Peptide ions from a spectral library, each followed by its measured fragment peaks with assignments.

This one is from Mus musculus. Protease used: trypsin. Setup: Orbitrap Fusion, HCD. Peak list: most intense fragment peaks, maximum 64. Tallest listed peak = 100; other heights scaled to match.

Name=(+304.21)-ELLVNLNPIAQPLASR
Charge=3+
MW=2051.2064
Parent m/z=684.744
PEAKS
120.081:30,
173.500:13,
175.119:6 [y1],
183.113:3,
183.150:37,
200.140:6,
211.144:15,
214.119:7,
228.135:6,
230.171:3,
248.071:3,
274.691:12,
282.182:9 [int. PIA],
291.135:7,
305.216:5 [whole tag],
329.697:4,
333.189:3 [y3],
343.203:4,
362.237:3,
371.176:8,
380.252:3,
388.290:4,
395.245:20,
410.240:4 [int. PIAQ],
434.259:16 [b1],
451.322:14,
468.778:8,
475.322:7,
493.815:3,
526.300:6 [y5-NH3],
543.326:21 [y5],
547.343:33 [b2],
548.375:100,
562.355:5,
632.432:5 [a3],
654.360:3 [y6-NH3],
658.386:3,
660.427:61 [b3],
671.384:8 [y6],
675.395:4,
676.397:57,
742.421:30 [y7],
758.510:18,
759.495:33 [b4],
761.488:11,
788.479:6,
789.481:59,
855.505:9 [y8],
873.538:34 [b5],
908.554:6,
935.541:4 [y9-NH3],
936.548:32,
952.557:50 [y9],
953.561:54 [y9 13C],
986.625:5 [b6],
1021.576:4,
1022.579:4,
1049.629:8,
1066.600:11 [y10],
1077.568:7,
1078.571:9,
1100.662:6 [b7],
1118.652:7,
1136.662:4
END
How sure: 99%

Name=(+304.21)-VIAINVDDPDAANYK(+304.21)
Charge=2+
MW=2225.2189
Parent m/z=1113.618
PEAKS
103.050:3,
144.697:4,
144.828:4,
152.896:4,
160.585:4,
173.499:100,
212.103:6,
230.171:11,
230.771:5,
233.181:6,
252.134:5,
305.216:22 [whole tag],
376.290:34 [a1],
388.288:9,
404.285:97 [b1],
451.322:33 [y1],
476.608:6,
476.660:6,
476.715:9,
476.756:8,
476.794:9,
517.370:68 [b2],
533.005:6,
560.415:6 [a3],
588.407:85 [b3],
614.385:27 [y2],
639.355:6,
673.493:9 [a4],
701.490:37 [b4],
728.429:31 [y3],
799.467:9 [y4],
815.533:30 [b5],
870.503:33 [y5],
914.602:20 [b6],
1029.630:18 [b7],
1082.584:81 [y7],
1127.633:6 [b8-NH3],
1144.657:32 [b8],
1186.575:5,
1197.612:18 [y8],
1312.635:9 [y9],
1525.745:13 [y11]
END
How sure: 99%

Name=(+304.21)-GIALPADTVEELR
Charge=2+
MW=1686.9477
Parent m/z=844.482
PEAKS
101.071:8,
104.053:8,
110.072:10,
120.081:9,
136.076:11,
169.098:12,
173.498:53,
175.119:14 [y1],
228.135:10,
230.171:17,
233.181:9,
260.107:9,
261.088:6,
278.114:36,
283.141:36,
284.125:9 [int. PAD],
288.204:17 [y2],
305.216:15 [whole tag],
362.238:18 [b1],
382.209:16,
388.289:8,
391.198:8,
417.246:9 [y3],
418.301:6,
428.237:10,
447.326:6 [a2],
451.322:44,
475.322:17 [b2],
542.294:10,
546.360:32 [b3],
552.370:22,
566.350:9,
582.322:11,
604.363:7,
633.318:16,
659.443:36 [b4],
667.396:33,
697.389:13,
746.406:44 [y6],
753.387:42,
766.465:27,
779.372:6,
808.426:6,
810.473:9,
856.432:27,
879.545:14,
884.427:100,
911.521:6,
942.560:8 [b7],
1026.547:12,
1029.522:40 [y9],
1052.519:7,
1142.608:10 [y10],
1166.564:13,
1213.641:19 [y11],
1265.631:9,
1326.724:6 [y12],
1383.743:8,
1509.811:6,
1525.822:16,
1526.820:30,
1527.817:35,
1530.827:24,
1532.836:32
END
How sure: 99%